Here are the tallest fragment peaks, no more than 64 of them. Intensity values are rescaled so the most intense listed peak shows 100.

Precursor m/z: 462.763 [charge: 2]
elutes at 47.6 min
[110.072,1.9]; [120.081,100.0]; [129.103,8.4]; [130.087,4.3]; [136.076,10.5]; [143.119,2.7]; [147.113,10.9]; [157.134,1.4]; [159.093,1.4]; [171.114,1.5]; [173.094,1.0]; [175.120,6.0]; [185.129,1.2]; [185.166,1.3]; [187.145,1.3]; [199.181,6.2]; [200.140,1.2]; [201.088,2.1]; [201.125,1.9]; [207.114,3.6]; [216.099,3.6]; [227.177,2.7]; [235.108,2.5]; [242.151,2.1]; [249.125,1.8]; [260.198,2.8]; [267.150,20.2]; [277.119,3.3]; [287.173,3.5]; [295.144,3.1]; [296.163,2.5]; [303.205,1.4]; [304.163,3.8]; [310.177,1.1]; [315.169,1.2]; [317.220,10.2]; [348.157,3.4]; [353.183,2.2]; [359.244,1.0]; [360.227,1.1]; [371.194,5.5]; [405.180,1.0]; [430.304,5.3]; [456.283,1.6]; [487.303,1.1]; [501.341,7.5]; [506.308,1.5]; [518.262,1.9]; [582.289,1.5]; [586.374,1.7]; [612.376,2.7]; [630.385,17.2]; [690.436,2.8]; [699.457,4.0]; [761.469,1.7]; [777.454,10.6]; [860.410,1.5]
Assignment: FFEAIGIK (prob. 0.99)
Formula: C46H69N9O11
Calculated monoisotopic mass: 923.5117 Da
Neutral mass: 923.511 Da
Order not fixed by the main ion series: none
Explained peaks: y1+ 147.113; y2+ 260.198; y3+ 317.220; y4+ 430.304; y5+ 501.341; y6+ 630.385; y7+ 777.454; b2+ 295.144; y1-H2O+ 129.103; y1-NH3+ 130.087; y6-H2O+ 612.376; a2+ 267.150; internal IG-CO 143.119; internal AI-CO 157.134; internal IG 171.114; internal EA-CO 173.094; internal AI 185.129; internal EA 201.088; internal AIG 242.151; internal FE-CO 249.125; internal FE 277.119; internal FEA 348.157; internal EAIG 371.194; imm. F 120.081

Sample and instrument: Digestion protease: trypsin. These are HCD spectra.